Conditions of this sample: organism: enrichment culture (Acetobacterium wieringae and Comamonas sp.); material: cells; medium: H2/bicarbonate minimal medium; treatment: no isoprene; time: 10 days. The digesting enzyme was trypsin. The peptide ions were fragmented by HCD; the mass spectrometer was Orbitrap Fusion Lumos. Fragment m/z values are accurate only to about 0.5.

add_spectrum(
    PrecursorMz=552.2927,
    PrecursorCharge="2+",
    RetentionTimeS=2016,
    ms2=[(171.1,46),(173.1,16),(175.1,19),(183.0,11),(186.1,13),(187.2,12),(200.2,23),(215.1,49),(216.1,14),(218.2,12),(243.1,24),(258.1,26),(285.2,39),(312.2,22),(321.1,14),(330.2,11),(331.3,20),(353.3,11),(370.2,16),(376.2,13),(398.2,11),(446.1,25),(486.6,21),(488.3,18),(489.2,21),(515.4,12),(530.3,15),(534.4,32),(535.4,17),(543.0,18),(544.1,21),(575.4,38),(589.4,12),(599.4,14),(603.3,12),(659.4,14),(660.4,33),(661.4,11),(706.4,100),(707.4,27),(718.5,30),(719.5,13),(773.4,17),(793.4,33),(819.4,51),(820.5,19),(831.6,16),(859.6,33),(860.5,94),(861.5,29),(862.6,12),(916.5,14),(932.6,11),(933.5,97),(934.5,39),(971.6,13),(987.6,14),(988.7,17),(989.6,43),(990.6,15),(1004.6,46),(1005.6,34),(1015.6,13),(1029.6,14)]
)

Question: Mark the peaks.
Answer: y2 +AK (218.2); y3 +I (331.3); y5 +ED (575.4); y6 +M (706.4); y7 +L (819.4); y8 +N (933.5); y9 +A (1004.6); b2 +VA (171.1); b3 +N (285.2); b4 +L (398.2); b7 +MED (773.4); y2-H2O (200.2); y8-NH3 (916.5); a4 (370.2); y6 iso1 (707.4); y7 iso1 (820.5); y8 iso1 (934.5); y9 iso1 (1005.6)

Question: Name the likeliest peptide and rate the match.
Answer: VANLMEDIAK [99%]

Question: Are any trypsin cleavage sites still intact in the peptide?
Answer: Zero missed sites.

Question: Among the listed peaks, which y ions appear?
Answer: y2, y3, y5, y6, y7, y8 and y9.

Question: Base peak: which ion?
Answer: Ion: y6. m/z: 706.4. Corresponds to the last 6 residues (MEDIAK), charge 1+.